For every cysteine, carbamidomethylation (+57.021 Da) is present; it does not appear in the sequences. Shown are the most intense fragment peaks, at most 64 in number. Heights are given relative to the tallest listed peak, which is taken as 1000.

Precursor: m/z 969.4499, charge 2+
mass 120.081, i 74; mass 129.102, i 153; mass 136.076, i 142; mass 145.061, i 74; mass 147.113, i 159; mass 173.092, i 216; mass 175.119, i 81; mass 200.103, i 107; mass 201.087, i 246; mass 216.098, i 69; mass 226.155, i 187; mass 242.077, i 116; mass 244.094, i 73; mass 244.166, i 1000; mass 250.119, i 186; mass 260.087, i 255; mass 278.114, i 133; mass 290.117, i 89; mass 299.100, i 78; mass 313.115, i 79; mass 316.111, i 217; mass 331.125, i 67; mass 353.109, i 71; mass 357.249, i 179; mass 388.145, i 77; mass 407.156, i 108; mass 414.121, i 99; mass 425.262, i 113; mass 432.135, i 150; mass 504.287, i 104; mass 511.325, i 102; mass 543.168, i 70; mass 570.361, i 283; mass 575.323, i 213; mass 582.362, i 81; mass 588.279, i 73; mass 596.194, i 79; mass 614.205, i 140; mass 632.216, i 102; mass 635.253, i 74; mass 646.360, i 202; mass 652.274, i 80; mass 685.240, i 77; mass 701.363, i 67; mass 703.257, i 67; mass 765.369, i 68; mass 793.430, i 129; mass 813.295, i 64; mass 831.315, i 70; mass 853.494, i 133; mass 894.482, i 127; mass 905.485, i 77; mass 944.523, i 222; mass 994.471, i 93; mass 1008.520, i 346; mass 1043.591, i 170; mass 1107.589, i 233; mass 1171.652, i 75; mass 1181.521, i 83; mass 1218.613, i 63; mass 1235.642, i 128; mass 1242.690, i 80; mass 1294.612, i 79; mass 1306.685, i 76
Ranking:
* AEDGSGDAQVNTFAAM[Oxidation]IPK (99%)
Bond coverage: 14 of 18
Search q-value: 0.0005
Order not shown by the fragments: A1-E2, G4-D7
Fragment assignments: 120.08 imm(F); 129.10 y1-H2O; 145.06 int GS; 147.11 y1; 173.09 a2; 200.10 int AQ; 201.09 b2; 216.10 int NT; 226.16 y2-H2O; 242.08 int DGS-H2O; 244.09 int GDA; 244.17 y2; 260.09 int DGS; 290.12 int AAM[Oxidation]; 316.11 b3; 331.13 int SGDA; 357.25 y3; 504.29 y4; 511.33 y5-CH4SO; 575.32 y5; 582.36 y6-CH4SO; 614.21 b7-H2O; 632.22 b7; 646.36 y6; 685.24 b8-H2O; 703.26 b8; 793.43 y7; 813.30 b9-H2O; 831.32 b9; 894.48 y8; 944.52 y9-CH4SO; 1008.52 y9; 1043.59 y10-CH4SO; 1107.59 y10; 1171.65 y11-CH4SO; 1218.61 y11-NH3; 1235.64 y11; 1242.69 y12-CH4SO; 1306.69 y12

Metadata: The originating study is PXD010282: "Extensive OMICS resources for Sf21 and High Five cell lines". The study covers Spodoptera frugiperda and Trichoplusia ni. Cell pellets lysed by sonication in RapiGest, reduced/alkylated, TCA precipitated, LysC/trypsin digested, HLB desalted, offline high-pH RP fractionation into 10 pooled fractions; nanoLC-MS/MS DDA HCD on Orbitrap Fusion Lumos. Recorded for this sample: strain: Sf21; material: cells; extract: tryptic peptides, high pH reversed-phase prefractionated; method: MaxQuant Andromeda peak list, HCD FTMS. The digestion used trypsin. Peaks come from MaxQuant's processed lists, in which most multiply charged fragments are given as 1+.